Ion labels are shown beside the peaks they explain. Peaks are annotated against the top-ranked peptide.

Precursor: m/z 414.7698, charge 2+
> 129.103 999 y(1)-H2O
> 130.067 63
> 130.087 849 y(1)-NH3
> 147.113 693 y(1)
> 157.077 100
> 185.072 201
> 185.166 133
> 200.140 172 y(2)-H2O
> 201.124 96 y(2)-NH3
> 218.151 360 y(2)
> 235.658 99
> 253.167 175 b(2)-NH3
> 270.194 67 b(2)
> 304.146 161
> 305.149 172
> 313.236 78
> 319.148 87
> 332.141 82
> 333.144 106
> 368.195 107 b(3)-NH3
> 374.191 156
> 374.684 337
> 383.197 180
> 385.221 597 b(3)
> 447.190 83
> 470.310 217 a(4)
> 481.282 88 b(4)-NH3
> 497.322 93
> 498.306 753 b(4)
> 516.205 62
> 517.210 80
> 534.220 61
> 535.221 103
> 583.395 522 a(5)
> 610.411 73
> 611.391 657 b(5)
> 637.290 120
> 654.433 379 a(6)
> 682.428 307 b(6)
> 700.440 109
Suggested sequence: LRDIIAK
Match probability: 0.95
Runners-up: none
Molecular formula: C37H69N11O10; Theoretical neutral mass: 827.5229 Da; Error: +2.6 ppm; Share of listed intensity explained: 72%; Bonds covered: 5 of 6; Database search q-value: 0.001; Precursor neutral mass: 827.525 Da

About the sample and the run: Conditions of this sample: organism: Clostridium kluyveri-dominated enrichment culture; material: cell pellet; medium: mineral medium. Protein digestion was performed with trypsin. Mass spectrometer Q Exactive, fragmentation HCD.